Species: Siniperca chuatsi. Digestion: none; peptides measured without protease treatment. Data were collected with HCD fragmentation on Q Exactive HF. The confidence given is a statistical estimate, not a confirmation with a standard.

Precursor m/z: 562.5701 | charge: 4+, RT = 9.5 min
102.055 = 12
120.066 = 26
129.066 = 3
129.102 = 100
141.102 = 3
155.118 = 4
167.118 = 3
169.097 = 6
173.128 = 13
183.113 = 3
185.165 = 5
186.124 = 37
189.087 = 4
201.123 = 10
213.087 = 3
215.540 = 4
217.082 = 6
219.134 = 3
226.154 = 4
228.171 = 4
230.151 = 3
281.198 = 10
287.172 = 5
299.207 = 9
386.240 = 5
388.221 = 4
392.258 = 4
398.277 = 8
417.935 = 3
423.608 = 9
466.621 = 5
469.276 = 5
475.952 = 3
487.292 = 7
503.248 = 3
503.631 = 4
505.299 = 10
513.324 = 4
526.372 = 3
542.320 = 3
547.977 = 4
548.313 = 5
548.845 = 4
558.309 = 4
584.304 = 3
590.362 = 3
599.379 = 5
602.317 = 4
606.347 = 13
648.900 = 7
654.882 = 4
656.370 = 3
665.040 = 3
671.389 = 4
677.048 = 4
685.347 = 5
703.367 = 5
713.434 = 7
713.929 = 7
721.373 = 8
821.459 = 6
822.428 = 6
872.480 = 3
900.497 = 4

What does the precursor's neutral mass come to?
2246.251 Da = 4 × (m/z − 1.00728).

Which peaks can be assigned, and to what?
120.07 y1 +T, 219.13 y2 +V, 505.30 y5 +GKT, 606.35 y6 +T, 721.37 y7 +D, 822.43 y8 +T, 548.31 y21^4, 186.12 b2 +GK, 299.21 b3 +L, 398.28 b4 +V, 526.37 b5 +K, 392.26 b7^2 +KE, 513.32 b10^2 +GGK, 548.85 b11^2 +A, 648.90 b13^2 +TV, 475.95 b14^3 +E, 821.46 b16^2 +TD, 547.98 b16^3, 900.50 b18^2 +TG, 677.05 b20^3 +KT, 102.06 y1-H2O, 201.12 y2-H2O, 487.29 y5-H2O, 703.37 y7-H2O, 169.10 b2-NH3, 281.20 b3-H2O, 141.10 b3-H2O^2, 590.36 b12-H2O^2, 558.31 precursor-NH3^4, 189.09 internal-TD-CO, 217.08 internal-TD, 228.17 internal-VK, 230.15 internal-KT, 287.17 internal-TGK, 386.24 internal-KKE, 388.22 internal-TGKT

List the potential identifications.
GKLVKKEGGKATVETDTGKTVT
Probability: 99%